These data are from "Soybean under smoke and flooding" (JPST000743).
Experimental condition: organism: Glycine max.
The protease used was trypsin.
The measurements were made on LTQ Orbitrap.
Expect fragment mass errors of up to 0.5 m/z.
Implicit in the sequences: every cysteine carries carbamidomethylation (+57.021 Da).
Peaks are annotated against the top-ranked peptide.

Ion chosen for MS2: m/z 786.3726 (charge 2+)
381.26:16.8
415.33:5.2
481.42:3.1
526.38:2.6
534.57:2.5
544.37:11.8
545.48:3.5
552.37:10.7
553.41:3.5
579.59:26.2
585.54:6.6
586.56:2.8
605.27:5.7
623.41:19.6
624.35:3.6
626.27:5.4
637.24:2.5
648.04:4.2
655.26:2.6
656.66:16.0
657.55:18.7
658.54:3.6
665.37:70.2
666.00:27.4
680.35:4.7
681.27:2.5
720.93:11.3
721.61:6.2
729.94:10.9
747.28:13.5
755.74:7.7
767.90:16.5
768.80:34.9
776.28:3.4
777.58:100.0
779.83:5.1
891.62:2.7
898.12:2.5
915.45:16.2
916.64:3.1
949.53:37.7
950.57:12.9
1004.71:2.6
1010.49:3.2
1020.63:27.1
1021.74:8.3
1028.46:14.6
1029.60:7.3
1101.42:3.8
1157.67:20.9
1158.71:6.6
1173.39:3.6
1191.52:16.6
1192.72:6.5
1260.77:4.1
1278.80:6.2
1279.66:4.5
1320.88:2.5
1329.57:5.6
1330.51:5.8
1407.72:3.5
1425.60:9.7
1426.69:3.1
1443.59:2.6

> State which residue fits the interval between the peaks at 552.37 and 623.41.
Observed difference: 71.04. Matching residue: alanine (A). Residue mass: 71.04.

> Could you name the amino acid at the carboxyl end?
K, that is, lysine.

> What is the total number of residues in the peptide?
Its length is 13 residues.

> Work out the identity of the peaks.
y3 at 381.26, y4 at 544.37, y5 at 657.55, y7 at 949.53, y8 at 1020.63, y9 at 1157.67, y9²⁺ at 579.59, y11 at 1329.57, y11²⁺ at 665.37, y12²⁺ at 729.94, b4 at 415.33, b5 at 552.37, b6 at 623.41, b8 at 915.45, b9 at 1028.46, b10 at 1191.52, b11 at 1278.80, b12 at 1425.60, y4-H2O at 526.38, y11-H2O²⁺ at 656.66, y12-H2O²⁺ at 720.93, b6-H2O at 605.27, b9-H2O at 1010.49, b11-H2O at 1260.77, b12-H2O at 1407.72, prec-H2O²⁺ at 777.58, y4 M+1 at 545.48, b5 M+1 at 553.41, b6 M+1 at 624.35, y5 M+1 at 658.54, b8 M+1 at 916.64, y7 M+1 at 950.57, y8 M+1 at 1021.74, b9 M+1 at 1029.60, y9 M+1 at 1158.71, b10 M+1 at 1192.72, b11 M+1 at 1279.66, y11 M+1 at 1330.51, b12 M+1 at 1426.69

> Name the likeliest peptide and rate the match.
LEGDHAYEIYSFK (99%)

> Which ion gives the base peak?
m/z 777.58, ion prec-H2O²⁺, the whole peptide after loss of water.

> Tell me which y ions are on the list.
y3, y4, y5, y7, y8, y9, y11 and y12.

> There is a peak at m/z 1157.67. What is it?
m/z 1157.67 is identified as y9, representing the last 9 residues (HAYEIYSFK), charge 1+.

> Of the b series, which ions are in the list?
b4, b5, b6, b8, b9, b10, b11 and b12.